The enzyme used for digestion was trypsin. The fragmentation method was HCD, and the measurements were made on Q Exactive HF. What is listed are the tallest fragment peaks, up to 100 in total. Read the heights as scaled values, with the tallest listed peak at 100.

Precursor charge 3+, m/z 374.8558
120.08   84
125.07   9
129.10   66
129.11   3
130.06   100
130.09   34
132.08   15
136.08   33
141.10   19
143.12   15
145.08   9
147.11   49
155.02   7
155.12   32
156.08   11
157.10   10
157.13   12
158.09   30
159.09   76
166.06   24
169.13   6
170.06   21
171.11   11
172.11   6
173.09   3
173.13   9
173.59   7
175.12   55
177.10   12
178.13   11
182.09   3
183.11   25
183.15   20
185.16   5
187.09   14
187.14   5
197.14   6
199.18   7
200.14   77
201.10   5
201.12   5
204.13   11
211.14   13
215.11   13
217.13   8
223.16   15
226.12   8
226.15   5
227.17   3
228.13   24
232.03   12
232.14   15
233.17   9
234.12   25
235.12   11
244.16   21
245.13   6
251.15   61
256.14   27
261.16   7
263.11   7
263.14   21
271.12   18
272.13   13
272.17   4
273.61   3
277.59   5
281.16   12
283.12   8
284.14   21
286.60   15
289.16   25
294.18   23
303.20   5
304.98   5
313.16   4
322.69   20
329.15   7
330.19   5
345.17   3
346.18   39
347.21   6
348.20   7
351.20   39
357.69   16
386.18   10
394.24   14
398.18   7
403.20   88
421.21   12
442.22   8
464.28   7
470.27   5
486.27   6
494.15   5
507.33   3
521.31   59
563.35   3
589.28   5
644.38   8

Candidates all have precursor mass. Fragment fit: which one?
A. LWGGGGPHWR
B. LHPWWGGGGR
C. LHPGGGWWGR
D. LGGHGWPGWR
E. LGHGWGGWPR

LHPWWGGGGR, listed as B. Looking at matched b and y ions, we get 1 for A, 10 for B, 4 for C, 3 for D and 3 for E.

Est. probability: 99%
What each peak is: 175.12 (y1) | 232.14 (y2) | 289.16 (y3) | 145.08 (y3++) | 346.18 (y4) | 173.59 (y4++) | 403.20 (y5) | 589.28 (y6) | 251.15 (b2) | 348.20 (b3) | 158.09 (y1-NH3) | 215.11 (y2-NH3) | 272.13 (y3-NH3) | 329.15 (y4-NH3) | 386.18 (y5-NH3) | 330.19 (b3-H2O) | 223.16 (a2) | 129.11 (immonium R) | 159.09 (immonium W)